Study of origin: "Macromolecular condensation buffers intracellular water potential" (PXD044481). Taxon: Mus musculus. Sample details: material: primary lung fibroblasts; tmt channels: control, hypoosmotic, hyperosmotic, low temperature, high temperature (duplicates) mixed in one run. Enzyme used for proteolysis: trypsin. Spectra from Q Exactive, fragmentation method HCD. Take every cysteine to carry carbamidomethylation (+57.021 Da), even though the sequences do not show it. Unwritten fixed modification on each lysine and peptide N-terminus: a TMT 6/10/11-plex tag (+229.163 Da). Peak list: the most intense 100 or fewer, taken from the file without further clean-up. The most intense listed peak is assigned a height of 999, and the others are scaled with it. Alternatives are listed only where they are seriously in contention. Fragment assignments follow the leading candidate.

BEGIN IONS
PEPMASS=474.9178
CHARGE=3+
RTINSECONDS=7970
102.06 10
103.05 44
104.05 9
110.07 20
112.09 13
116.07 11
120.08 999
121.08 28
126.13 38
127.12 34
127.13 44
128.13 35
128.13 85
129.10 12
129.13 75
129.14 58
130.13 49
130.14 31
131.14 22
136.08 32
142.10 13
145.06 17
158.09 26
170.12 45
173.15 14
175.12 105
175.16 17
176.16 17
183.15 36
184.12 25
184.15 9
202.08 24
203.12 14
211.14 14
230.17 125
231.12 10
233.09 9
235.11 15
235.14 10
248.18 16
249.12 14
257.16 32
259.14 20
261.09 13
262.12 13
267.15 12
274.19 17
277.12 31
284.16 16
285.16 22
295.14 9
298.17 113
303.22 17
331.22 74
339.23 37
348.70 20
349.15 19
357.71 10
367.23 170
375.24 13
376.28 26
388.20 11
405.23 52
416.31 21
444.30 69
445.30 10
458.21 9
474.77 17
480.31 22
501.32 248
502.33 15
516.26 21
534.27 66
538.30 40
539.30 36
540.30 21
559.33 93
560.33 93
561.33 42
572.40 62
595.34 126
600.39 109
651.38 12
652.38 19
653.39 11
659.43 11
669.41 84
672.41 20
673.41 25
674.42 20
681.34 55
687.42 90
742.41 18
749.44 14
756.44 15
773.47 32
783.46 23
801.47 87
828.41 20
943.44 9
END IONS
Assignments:
y1 +R 175.12
y2 +V 274.19
y3 +M 405.23
y4 +E 534.27
y5 +F 681.34
y6 +F 828.41
y7 +D 943.44
b1 +H 367.23
b1 2+ 184.12
b2 +L 480.31
b3 +D 595.34
b3 2+ 298.17
b4 +F 742.41
y1-NH3 158.09
y2-NH3 257.16
y3-NH3 388.20
y4-H2O 516.26
a1 339.23
internal MV-CO 203.12
internal MV 231.12
internal EM-CO 233.09
internal FE-CO 249.12
internal EM 261.09
internal FF-CO 267.15
internal FE 277.12
internal FF 295.14
immonium E 102.06
immonium M 104.05
immonium H 110.07
immonium R-NH3 112.09
immonium F 120.08
intact tag 230.17
tag reporter 126.13
tag reporter 127.12
tag reporter 127.13
tag reporter 128.13
tag reporter 128.13
tag reporter 129.13
tag reporter 129.14
tag reporter 130.13
tag reporter 130.14
tag reporter 131.14
immonium F M+1 121.08
Assignment: HLDFFEMVR
Certainty: confident
Chemical formula: C63[13C]4H100N15[15N]O16S
Precursor mass error: -0.9 ppm
Cleavages seen: 8 of 8
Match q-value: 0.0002
From protein: Disheveled-associated activator of morphogenesis 2 (Daam2, Q80U19)
Protein positions: 327-335
Protein's organism: Mus musculus
Observed mass: 1421.732 Da
Probable second peptide in the scan: TLDLPIYVTR (3+), giving y3 375.24, b2 444.30, y4 538.30, b3 559.33, y5 651.38, b4 672.41